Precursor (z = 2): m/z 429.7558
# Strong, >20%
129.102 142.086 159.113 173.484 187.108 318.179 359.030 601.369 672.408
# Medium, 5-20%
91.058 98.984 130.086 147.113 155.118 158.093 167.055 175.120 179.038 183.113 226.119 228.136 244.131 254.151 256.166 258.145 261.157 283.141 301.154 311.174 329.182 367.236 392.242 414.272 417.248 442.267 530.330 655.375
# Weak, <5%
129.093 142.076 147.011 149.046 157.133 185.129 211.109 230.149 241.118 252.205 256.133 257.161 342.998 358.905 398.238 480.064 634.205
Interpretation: K[Carboxymethyl]AALVGNK
Assignment confidence: 0.75
Neutral mass: 857.497 Da
Labelled peaks: {"129.10": "y1-H2O", "130.09": "y1-NH3", "147.11": "y1", "159.11": "a1", "230.15": "a2", "241.12": "b2-NH3", "244.13": "y2-NH3", "256.17": "int(AAL)", "258.15": "b2", "261.16": "y2", "301.15": "y3-NH3", "311.17": "b3-H2O", "318.18": "y3", "329.18": "b3", "414.27": "a4", "417.25": "y4", "442.27": "b4", "530.33": "y5", "601.37": "y6", "655.38": "y7-NH3", "672.41": "y7"}

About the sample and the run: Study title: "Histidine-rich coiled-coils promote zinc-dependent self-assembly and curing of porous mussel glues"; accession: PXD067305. The biological material was derived from Mytilus edulis. The proteins were cleaved with trypsin. MS instrument: Orbitrap Fusion.